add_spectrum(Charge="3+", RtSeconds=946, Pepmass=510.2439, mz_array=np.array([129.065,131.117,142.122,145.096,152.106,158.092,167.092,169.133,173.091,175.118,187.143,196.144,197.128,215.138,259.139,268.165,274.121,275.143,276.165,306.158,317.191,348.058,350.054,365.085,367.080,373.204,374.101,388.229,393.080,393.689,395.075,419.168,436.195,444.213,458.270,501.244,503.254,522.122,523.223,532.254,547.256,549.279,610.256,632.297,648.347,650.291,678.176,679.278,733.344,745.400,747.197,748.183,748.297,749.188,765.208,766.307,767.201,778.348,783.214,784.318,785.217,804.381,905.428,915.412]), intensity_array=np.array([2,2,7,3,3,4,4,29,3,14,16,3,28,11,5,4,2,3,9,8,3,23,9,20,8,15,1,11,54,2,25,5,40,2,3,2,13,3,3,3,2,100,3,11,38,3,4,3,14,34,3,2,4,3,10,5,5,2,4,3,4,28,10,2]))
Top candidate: [Carbamidomethyl]-AQHESSSPVLC[Carbamidomethyl]TR
Confidence in the match: moderate
Not ruled out: AQH[Carbamidomethyl]ESSSPVLC[Carbamidomethyl]TR [very weak]
Protein match: mRNA export factor GLE2 (GLE2, P40066) | Precursor neutral mass: 1527.710 Da
Ions assigned under the best match:
y1: 175.12
y2: 276.17
y3: 436.20
y4: 549.28
y4^2: 275.14
y5: 648.35
y6: 745.40
y6^2: 373.20
b1: 129.07
b4: 523.22
b5: 610.26
b7: 784.32
y1-NH3: 158.09
y2-NH3: 259.14
y3-NH3: 419.17
y4-NH3: 532.25
b6-H2O: 679.28
b7-H2O: 766.31
internal PV-CO: 169.13
internal PV: 197.13
internal LC[Carbamidomethyl]: 274.12

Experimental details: The sample analysed here came from Saccharomyces cerevisiae. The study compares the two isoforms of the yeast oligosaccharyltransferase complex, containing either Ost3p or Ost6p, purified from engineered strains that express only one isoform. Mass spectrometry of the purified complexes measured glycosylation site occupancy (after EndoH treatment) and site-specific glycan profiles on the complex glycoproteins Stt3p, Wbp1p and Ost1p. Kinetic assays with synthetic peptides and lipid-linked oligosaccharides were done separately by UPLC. Conditions of this sample: strain: BY4742 derivative; material: purified oligosaccharyltransferase complex; genotype: OST3 complex only (ost6 deletion, OST3 overexpression, OST4-1D4 tag); extract: tryptic peptides, EndoH deglycosylated. Protein cleavage by trypsin. MS instrument: Q Exactive | fragmentation: HCD.